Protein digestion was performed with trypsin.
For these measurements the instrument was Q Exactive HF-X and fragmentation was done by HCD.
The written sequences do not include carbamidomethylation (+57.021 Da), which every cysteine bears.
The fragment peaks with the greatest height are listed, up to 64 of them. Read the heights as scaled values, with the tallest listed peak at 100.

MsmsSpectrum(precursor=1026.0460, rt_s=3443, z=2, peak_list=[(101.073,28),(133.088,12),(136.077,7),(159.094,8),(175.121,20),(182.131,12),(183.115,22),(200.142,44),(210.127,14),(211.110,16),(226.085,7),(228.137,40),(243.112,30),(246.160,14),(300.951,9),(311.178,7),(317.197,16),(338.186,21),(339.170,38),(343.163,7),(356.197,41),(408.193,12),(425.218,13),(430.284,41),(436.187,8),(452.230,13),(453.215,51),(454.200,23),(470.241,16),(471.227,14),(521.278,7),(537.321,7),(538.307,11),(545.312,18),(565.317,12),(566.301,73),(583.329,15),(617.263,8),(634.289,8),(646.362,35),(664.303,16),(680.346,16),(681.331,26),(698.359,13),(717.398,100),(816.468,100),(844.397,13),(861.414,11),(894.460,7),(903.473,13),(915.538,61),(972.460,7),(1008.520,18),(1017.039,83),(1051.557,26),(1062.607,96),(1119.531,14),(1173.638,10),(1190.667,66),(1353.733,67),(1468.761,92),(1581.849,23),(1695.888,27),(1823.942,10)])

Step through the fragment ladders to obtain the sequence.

Taking the precursor at m/z 1026.0460 with its charge of 2+, we get a neutral mass of 2050.077 Da.

For the y series, read from the C-terminus and start from water plus a proton (19.018):
y1 175.121: +156.103 = R
y2 246.160: +71.039 = A
y3 317.197: +71.037 = A
y4 430.284: +113.087 = L/I
y5 545.312: +115.028 = D
y6 646.362: +101.050 = T
y7 717.398: +71.036 = A
y8 816.468: +99.070 = V
y9 915.538: +99.070 = V
y10 1062.607: +147.069 = F
y11 1190.667: +128.060 = Q
y12 1353.733: +163.066 = Y
y13 1468.761: +115.028 = D
y14 1581.849: +113.088 = L/I
y15 1695.888: +114.039 = N
y16 1823.942: +128.054 = Q
Final y -> MH+: 227.14 = possibly A + R, or L/I + N, or Q + V (order not shown)

Beginning at a proton (1.007), read the b ions from the N-terminus:
b2 228.137: +227.130 = possibly A + R, or L/I + N, or Q + V (order not shown)
b3 356.197: +128.060 = Q
b4 470.241: +114.044 = N
b5 583.329: +113.088 = L/I
b6 698.359: +115.030 = D
b7 861.414: +163.055 = Y

Putting the steps together: {227.130}QNLDYQFVVATDLAAR. This is not a full sequence. L is written for L/I.

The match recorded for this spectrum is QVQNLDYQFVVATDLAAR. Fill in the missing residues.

QV weighs 227.127, for the gap of 227.130.
The peptide's calculated mass is 2050.048 Da.

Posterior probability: 99%
Fragment matches:
175.121 y1
246.160 y2
317.197 y3
430.284 y4
545.312 y5
646.362 y6
717.398 y7
816.468 y8
915.538 y9
1062.607 y10
1190.667 y11
1353.733 y12
1468.761 y13
1581.849 y14
1695.888 y15
1823.942 y16
228.137 b2
356.197 b3
470.241 b4
583.329 b5
698.359 b6
861.414 b7
1173.638 y11-NH3
903.473 y16-H2O++
210.127 b2-H2O
211.110 b2-NH3
338.186 b3-H2O
339.170 b3-NH3
452.230 b4-H2O
453.215 b4-NH3
565.317 b5-H2O
566.301 b5-NH3
680.346 b6-H2O
681.331 b6-NH3
844.397 b7-NH3
972.460 b8-NH3
1119.531 b9-NH3
101.073 a1
200.142 a2
1017.039 precursor-H2O++
243.112 int QN
343.163 int NLD
471.227 int QNLD
136.077 imm. Y